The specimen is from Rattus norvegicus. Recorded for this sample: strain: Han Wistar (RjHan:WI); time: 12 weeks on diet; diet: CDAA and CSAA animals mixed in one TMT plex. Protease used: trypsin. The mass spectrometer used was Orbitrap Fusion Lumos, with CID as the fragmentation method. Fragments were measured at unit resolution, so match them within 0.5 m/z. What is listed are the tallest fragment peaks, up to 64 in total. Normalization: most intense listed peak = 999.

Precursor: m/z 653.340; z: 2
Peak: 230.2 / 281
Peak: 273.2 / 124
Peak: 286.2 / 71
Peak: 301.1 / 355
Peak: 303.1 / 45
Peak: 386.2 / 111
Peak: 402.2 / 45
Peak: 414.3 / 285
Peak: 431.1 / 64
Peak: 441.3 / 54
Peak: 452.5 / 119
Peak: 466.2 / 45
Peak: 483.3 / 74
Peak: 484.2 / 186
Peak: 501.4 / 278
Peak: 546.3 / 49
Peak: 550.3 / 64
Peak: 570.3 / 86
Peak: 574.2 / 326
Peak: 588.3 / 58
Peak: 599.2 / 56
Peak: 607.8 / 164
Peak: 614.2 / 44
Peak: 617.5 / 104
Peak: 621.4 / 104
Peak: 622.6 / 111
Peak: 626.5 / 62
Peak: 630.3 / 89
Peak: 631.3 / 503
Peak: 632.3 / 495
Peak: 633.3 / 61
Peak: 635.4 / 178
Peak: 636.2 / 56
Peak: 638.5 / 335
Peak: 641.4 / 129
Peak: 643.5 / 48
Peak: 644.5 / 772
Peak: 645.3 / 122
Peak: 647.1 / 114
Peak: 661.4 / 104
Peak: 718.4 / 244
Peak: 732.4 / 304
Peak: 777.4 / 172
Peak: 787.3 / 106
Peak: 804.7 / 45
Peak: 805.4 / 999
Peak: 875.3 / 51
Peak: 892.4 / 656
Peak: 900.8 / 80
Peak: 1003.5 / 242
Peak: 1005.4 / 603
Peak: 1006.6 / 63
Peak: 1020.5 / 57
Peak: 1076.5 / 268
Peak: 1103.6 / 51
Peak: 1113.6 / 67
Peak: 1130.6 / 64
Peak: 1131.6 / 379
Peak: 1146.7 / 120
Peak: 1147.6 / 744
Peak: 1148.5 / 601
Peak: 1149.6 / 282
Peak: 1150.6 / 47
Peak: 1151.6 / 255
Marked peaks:
805.4 → b6
644.5 → prec-H2O++
892.4 → y8
1005.4 → y9
1131.6 → b9
301.1 → b1
574.2 → b3
732.4 → y7
414.3 → b2
501.4 → y4
718.4 → b5
1003.5 → b8
484.2 → y4-NH3
777.4 → a6
273.2 → a1
645.3 → y6
386.2 → y3-H2O or a2
787.3 → b6-H2O
661.4 → b4
570.3 → y5-H2O
483.3 → y4-H2O
286.2 → y2-NH3
1113.6 → b9-H2O
1006.6 → y9 M+1
588.3 → y5
1103.6 → a9
875.3 → y8-NH3
546.3 → a3
303.1 → y2
Peptide call: (+229.16)-ALC(+57.02)SGSPTQR
Confidence: 99%
Modified residues: a TMT 6/10/11-plex tag on the N-terminus and carbamidomethylation on C3 | Formula: C50[13C]4H93N16[15N]O18S | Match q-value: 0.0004 | Organism: Rattus norvegicus | Precursor neutral mass: 1304.665 Da